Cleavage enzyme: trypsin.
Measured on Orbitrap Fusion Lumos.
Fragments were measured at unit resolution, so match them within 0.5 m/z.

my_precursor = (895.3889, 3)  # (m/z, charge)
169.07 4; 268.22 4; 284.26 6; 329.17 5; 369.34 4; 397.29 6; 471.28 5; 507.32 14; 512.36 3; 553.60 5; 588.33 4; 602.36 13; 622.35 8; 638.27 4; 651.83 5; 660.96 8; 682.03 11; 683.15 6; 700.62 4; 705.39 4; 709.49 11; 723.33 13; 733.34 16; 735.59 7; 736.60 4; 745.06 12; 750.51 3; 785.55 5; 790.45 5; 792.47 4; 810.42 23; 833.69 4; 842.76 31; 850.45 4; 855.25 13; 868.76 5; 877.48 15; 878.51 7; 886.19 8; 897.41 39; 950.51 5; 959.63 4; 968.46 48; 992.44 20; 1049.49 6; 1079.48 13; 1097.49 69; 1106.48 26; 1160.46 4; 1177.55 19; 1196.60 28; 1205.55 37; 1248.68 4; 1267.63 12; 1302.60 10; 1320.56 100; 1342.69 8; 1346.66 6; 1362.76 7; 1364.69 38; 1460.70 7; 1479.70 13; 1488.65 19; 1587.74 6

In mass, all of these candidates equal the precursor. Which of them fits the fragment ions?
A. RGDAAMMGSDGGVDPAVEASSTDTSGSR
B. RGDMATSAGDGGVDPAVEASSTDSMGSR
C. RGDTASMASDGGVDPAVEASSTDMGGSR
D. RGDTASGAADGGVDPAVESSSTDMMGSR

Pick A, RGDAAMMGSDGGVDPAVEASSTDTSGSR. Counting the matched b and y ions gives 29 for A, 5 for B, 27 for C and 4 for D.

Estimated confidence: 99%
Annotated peaks:
- 1320.56: b14
- 1097.49: y11
- 968.46: y10
- 897.41: y9
- 1364.69: y14
- 1205.55: b13
- 1196.60: y12
- 1106.48: b12
- 810.42: y8
- 992.44: b10
- 1177.55: a13
- 1488.65: b16
- 733.34: b7
- 877.48: b9
- 507.32: y5
- 1079.48: y11-H2O
- 1479.70: y15
- 602.36: b6
- 723.33: y7
- 1267.63: y13
- 745.06: b16 2+
- 709.49: b15 2+
- 1302.60: b14-H2O
- 622.35: y6
- 660.96: b14 2+
- 878.51: b9 M+1
- 1587.74: b17
- 1346.66: y14-H2O
- 1049.49: b11
- 471.28: b5
- 790.45: b8
- 651.83: b14-H2O 2+
- 950.51: y10-H2O
- 329.17: b3
- 785.55: b17-H2O 2+
- 792.47: y8-H2O